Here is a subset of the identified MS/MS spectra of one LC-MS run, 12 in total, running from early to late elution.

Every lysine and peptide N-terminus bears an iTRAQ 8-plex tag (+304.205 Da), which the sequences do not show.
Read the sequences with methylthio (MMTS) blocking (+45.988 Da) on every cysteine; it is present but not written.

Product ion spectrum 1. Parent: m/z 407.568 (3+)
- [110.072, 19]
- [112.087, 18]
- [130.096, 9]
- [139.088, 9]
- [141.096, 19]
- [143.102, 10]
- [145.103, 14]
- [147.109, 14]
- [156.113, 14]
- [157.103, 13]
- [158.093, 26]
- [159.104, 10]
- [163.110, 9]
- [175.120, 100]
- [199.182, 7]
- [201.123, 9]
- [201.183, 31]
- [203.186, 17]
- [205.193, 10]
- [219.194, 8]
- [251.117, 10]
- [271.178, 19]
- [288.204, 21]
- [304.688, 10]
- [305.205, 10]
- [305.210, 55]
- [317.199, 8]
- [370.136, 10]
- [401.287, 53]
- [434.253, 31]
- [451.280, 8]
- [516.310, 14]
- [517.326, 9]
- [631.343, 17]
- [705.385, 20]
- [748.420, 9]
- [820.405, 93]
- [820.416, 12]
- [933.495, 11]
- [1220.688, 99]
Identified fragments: {"112.087": "immonium R-NH3", "158.093": "y1-NH3", "175.120": "y1", "271.178": "y2-NH3", "288.204": "y2", "401.287": "y3", "434.253": "b1", "516.310": "y4", "631.343": "y5", "705.385": "b3", "820.416": "b4", "933.495": "b5", "1220.688": "parent"}
Sequence: ERDDILR (confidence 99%)
Elemental formula: C44[13C]7H89N16[15N]O17
Calculated mass: 1219.6828 Da
Cleavages seen: 6 of 6
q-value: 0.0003
Protein: Vinculin (VCL, P18206)
Location: 427-433
Species: Homo sapiens

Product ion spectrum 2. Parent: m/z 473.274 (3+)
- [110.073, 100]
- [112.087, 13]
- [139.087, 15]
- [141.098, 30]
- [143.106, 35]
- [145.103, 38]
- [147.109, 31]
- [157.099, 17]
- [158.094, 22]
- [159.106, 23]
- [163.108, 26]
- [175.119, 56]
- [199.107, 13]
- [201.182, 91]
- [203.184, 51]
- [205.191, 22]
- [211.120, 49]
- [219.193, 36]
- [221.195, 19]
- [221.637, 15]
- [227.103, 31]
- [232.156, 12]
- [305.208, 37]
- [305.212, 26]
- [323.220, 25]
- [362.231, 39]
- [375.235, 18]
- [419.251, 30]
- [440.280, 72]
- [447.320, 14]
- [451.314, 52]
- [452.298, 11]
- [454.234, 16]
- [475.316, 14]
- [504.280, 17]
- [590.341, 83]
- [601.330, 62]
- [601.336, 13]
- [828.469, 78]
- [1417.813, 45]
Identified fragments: {"112.087": "immonium R-NH3", "158.094": "y1-NH3", "175.119": "y1", "305.212": "whole tag", "362.231": "b1", "375.235": "y3", "447.320": "a2", "475.316": "b2", "504.280": "y4", "590.341": "b3", "601.330": "y5", "828.469": "y7", "1417.813": "parent"}
Sequence: GLDARPEVTR (confidence 99%)
Elemental formula: C53[13C]7H104N19[15N]O19
Calculated mass: 1416.7992 Da
Cleavages seen: 7 of 9
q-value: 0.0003
Protein: Cadherin-1 (CDH1, P12830)
Location: 775-784
Species: Homo sapiens

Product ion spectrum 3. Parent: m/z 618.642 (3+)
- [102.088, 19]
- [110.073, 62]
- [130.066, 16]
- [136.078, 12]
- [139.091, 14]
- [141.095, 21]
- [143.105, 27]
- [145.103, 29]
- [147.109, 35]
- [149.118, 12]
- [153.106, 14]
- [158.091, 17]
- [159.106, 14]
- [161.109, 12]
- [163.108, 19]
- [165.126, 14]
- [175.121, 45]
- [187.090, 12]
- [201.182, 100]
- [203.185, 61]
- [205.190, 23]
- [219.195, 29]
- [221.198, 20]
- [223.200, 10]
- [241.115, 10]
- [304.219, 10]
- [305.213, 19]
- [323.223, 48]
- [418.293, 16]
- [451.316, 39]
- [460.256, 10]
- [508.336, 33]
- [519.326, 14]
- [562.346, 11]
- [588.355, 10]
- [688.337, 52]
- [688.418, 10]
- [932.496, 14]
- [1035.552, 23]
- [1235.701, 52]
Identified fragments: {"158.091": "y1-NH3", "175.121": "y1", "305.213": "whole tag", "460.256": "y4", "688.337": "y6", "1035.552": "b7"}
Sequence: REGTGTEMPMIGDR (confidence 90%)
Elemental formula: C68[13C]7H128N23[15N]O26S2
Calculated mass: 1852.9078 Da
Cleavages seen: 4 of 13
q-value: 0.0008
Protein: Peptidyl-prolyl cis-trans isomerase FKBP4 (FKBP4, Q02790)
Location: 39-52
Species: Homo sapiens

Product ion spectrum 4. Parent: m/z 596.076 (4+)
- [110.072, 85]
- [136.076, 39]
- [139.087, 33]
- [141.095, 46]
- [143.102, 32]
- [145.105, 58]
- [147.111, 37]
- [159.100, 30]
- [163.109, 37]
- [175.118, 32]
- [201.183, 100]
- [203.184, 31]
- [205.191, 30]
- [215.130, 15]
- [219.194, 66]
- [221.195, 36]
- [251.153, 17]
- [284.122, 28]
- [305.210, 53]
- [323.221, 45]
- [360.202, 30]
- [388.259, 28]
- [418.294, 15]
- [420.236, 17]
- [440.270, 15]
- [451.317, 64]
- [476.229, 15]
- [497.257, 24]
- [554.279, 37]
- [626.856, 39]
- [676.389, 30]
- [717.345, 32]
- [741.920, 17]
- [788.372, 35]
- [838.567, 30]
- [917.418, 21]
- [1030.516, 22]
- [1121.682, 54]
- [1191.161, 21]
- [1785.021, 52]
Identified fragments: {"110.072": "immonium H", "136.076": "immonium Y", "175.118": "y1", "284.122": "int PAD", "305.210": "whole tag", "360.202": "y3", "497.257": "y4", "554.279": "y5", "626.856": "b6++", "676.389": "b7++", "717.345": "y6", "788.372": "y7", "838.567": "b2", "917.418": "y8", "1030.516": "y9", "1121.682": "b5"}
Sequence: TKPADMVIEAYGHGQR (confidence 99%)
Elemental formula: C90[13C]14H169N29[15N]2O30S
Calculated mass: 2380.2783 Da
Cleavages seen: 11 of 15
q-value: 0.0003
Protein: Pyridoxal phosphate homeostasis protein (PLPBP, O94903)
Location: 48-63
Species: Homo sapiens

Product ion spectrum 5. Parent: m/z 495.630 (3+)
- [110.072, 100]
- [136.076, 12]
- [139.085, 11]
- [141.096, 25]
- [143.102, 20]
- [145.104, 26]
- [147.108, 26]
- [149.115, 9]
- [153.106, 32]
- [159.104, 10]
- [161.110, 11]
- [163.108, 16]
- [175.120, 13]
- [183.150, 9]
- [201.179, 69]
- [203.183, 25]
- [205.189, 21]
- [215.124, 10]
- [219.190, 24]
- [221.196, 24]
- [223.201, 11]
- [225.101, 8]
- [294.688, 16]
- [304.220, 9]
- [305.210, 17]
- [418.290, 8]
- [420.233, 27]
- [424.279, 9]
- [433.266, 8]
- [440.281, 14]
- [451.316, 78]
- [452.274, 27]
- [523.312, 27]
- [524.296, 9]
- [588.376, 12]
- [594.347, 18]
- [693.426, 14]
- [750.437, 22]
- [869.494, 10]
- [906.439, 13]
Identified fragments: {"110.072": "immonium H", "294.688": "y2++", "305.210": "whole tag", "424.279": "a1", "451.316": "y1", "452.274": "b1", "523.312": "b2", "588.376": "y2", "594.347": "b3", "693.426": "b4", "750.437": "b5"}
Sequence: FAAVGFHK (confidence 99%)
Elemental formula: C57[13C]14H109N17[15N]2O15
Calculated mass: 1483.8761 Da
Cleavages seen: 7 of 7
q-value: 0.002
Protein: Estradiol 17-beta-dehydrogenase 11 (HSD17B11, Q8NBQ5)
Location: 190-197
Species: Homo sapiens

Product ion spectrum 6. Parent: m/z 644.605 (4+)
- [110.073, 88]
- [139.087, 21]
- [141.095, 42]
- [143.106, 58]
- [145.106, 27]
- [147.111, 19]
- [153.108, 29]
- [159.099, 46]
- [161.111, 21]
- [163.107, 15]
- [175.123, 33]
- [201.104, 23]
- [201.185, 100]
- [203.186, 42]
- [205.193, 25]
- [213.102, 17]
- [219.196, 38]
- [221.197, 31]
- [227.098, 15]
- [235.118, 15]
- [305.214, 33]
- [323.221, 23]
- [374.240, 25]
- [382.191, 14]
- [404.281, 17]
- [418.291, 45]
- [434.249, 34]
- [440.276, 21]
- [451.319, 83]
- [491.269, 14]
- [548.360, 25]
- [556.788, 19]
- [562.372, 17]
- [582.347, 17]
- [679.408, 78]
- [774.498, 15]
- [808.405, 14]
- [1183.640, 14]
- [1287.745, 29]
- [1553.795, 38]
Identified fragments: {"110.073": "immonium H", "418.291": "b1", "451.319": "y1", "556.788": "b6++", "582.347": "y2", "679.408": "y3", "1553.795": "b10"}
Sequence: LYEQHHVVQDMLVPMK (confidence 90%)
Elemental formula: C102[13C]14H187N29[15N]2O30S2
Calculated mass: 2574.3912 Da
Cleavages seen: 6 of 15
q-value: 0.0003
Protein: Delta(24)-sterol reductase (DHCR24, Q15392)
Location: 377-392
Species: Homo sapiens

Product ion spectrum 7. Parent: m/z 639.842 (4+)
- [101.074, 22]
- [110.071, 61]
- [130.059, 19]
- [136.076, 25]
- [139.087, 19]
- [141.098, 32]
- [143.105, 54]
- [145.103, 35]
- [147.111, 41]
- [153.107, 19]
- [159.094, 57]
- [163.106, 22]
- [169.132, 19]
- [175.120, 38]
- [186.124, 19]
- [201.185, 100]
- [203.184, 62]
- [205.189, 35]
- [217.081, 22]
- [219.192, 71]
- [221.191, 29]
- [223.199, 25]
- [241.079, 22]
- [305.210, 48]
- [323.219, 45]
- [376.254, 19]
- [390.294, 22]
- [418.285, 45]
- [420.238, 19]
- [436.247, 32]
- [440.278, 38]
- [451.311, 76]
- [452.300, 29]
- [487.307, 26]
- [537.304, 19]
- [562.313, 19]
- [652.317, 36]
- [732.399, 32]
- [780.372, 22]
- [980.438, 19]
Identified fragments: {"305.210": "whole tag", "436.247": "b1", "451.311": "y1", "652.317": "b3", "732.399": "y8++", "780.372": "b4", "980.438": "b6"}
Sequence: MTDQEAIQDLWQWRK (confidence 90%)
Elemental formula: C100[13C]14H178N30[15N]2O32S
Calculated mass: 2555.3416 Da
Cleavages seen: 6 of 14
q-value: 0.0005
Protein: Nucleophosmin (NPM1, P06748)
Location: 278-292
Species: Homo sapiens

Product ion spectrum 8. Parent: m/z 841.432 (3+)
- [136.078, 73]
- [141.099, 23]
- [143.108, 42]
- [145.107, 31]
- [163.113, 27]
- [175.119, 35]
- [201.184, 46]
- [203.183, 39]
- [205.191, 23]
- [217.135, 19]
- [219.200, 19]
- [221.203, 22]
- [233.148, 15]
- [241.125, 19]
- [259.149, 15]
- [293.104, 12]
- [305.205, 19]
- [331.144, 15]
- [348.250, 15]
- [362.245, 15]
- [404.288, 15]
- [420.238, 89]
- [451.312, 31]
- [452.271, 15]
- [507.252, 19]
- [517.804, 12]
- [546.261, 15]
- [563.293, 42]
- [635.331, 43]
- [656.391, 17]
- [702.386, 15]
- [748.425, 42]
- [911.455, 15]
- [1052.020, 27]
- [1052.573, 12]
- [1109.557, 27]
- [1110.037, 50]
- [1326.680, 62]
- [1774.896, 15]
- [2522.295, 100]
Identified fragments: {"136.078": "immonium Y", "175.119": "y1", "420.238": "b1", "546.261": "y5-NH3", "563.293": "y5", "635.331": "b3", "748.425": "b4", "1052.020": "y18++", "1326.680": "y11", "1774.896": "y15", "2522.295": "parent"}
Sequence: DSQLYAVDYETLTRPFSGR (confidence 90%)
Elemental formula: C105[13C]7H172N29[15N]O36
Calculated mass: 2521.2756 Da
Cleavages seen: 6 of 18
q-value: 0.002
Protein: Small ribosomal subunit protein mS34 (MRPS34, P82930)
Location: 30-48
Species: Homo sapiens

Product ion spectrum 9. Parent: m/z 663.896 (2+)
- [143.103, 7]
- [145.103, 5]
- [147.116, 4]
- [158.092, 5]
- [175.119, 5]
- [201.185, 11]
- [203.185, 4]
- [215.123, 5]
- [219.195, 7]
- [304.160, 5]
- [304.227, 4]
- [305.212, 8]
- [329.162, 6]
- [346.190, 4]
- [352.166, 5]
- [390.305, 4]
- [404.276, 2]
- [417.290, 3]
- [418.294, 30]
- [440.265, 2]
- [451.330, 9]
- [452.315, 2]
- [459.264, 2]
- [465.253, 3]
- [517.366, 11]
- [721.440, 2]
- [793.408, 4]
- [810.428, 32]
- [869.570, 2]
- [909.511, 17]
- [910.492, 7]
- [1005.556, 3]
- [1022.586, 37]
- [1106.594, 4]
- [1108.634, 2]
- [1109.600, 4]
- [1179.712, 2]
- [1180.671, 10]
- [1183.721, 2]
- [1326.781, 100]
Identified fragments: {"158.092": "y1-NH3", "175.119": "y1", "305.212": "whole tag", "329.162": "y3-NH3", "346.190": "y3", "352.166": "int FGF", "390.305": "a1", "418.294": "b1", "459.264": "y4", "465.253": "int FGFL", "517.366": "b2", "793.408": "y7-NH3", "810.428": "y7", "909.511": "y8", "1326.781": "parent"}
Sequence: LVFGFLNGR (confidence 99%)
Elemental formula: C56[13C]7H99N16[15N]O14
Calculated mass: 1325.7763 Da
Cleavages seen: 5 of 8
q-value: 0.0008
Protein: Purine nucleoside phosphorylase (PNP, P00491)
Location: 68-76
Species: Homo sapiens

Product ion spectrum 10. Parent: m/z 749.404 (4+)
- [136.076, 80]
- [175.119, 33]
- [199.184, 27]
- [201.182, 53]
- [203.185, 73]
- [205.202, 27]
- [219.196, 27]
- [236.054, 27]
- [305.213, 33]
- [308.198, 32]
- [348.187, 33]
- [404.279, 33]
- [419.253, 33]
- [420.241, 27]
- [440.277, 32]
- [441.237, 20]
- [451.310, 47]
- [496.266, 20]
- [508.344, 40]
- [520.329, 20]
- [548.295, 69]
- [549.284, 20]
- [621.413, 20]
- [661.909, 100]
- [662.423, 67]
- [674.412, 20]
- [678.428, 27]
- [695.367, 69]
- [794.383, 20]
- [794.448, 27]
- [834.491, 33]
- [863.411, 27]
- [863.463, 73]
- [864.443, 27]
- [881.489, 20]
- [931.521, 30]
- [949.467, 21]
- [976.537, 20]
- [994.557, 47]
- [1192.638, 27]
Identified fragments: {"305.213": "whole tag", "308.198": "int PPL", "419.253": "b1", "451.310": "y1", "508.344": "y2", "548.295": "b2", "621.413": "y3", "661.909": "y10++", "695.367": "b3", "794.448": "b4", "863.463": "b5-H2O", "864.443": "b5-NH3", "976.537": "b6-H2O", "994.557": "b6"}
Sequence: NEFVSLINCSSQPPLISHGIGK (confidence 90%)
Elemental formula: C118[13C]14H216N34[15N]2O38S2
Calculated mass: 2993.5928 Da
Cleavages seen: 9 of 21
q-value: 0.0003
Protein: Double-stranded RNA-binding protein Staufen homolog 1 (STAU1, O95793)
Location: 515-536
Species: Homo sapiens

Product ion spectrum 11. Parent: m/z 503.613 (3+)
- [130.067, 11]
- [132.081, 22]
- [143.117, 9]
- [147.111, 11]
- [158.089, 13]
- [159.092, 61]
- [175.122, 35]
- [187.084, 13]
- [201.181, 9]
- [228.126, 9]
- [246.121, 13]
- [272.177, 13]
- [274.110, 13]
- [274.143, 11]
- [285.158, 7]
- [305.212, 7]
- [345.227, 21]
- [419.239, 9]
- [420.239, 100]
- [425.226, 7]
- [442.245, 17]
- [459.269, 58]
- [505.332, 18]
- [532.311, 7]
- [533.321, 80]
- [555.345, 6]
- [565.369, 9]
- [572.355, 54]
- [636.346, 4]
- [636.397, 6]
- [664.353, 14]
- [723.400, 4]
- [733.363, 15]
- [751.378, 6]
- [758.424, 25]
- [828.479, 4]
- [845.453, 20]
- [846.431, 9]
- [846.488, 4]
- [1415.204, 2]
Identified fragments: {"158.089": "y1-NH3", "159.092": "immonium W", "175.122": "y1", "285.158": "int ING", "305.212": "whole tag", "345.227": "y3", "420.239": "b1", "442.245": "y4-NH3", "459.269": "y4", "505.332": "a2", "533.321": "b2", "572.355": "y5", "664.353": "b3", "758.424": "y6", "845.453": "y7"}
Sequence: DLMSWINGIR (confidence 99%)
Elemental formula: C60[13C]7H109N18[15N]O18S
Calculated mass: 1507.8124 Da
Cleavages seen: 8 of 9
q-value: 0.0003
Protein: Spectrin alpha chain, non-erythrocytic 1 (SPTAN1, Q13813)
Location: 1350-1359
Species: Homo sapiens

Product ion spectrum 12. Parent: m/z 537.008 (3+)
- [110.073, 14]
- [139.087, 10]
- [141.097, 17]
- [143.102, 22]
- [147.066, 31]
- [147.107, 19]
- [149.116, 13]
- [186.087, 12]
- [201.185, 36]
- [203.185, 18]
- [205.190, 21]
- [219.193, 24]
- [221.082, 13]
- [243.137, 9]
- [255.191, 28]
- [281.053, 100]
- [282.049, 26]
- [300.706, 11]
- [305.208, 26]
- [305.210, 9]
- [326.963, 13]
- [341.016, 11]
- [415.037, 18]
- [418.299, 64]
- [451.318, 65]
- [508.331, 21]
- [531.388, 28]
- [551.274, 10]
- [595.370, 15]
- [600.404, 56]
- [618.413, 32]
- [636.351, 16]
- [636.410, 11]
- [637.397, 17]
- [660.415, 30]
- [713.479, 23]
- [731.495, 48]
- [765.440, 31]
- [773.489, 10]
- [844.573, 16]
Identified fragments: {"305.210": "whole tag", "418.299": "b1", "451.318": "y1", "531.388": "b2", "600.404": "b3-H2O", "618.413": "b3", "636.410": "y3", "713.479": "b4-H2O", "731.495": "b4", "765.440": "y4", "844.573": "b5"}
Sequence: ILSLLEGQK (confidence 99%)
Elemental formula: C59[13C]14H129N17[15N]2O20
Calculated mass: 1608.0072 Da
Cleavages seen: 7 of 8
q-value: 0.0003
Protein: Aldehyde dehydrogenase family 3 member A2 (ALDH3A2, P51648)
Location: 291-299
Species: Homo sapiens

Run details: The sample comes from Homo sapiens. Cell lysate proteins digested and fractionated (apparently cation exchange, CEX fractions); 85 min LC gradient on a TripleTOF 5600. Experimental condition: strain: Calu-3; material: cells. Digest: trypsin. These spectra were measured on TripleTOF 5600.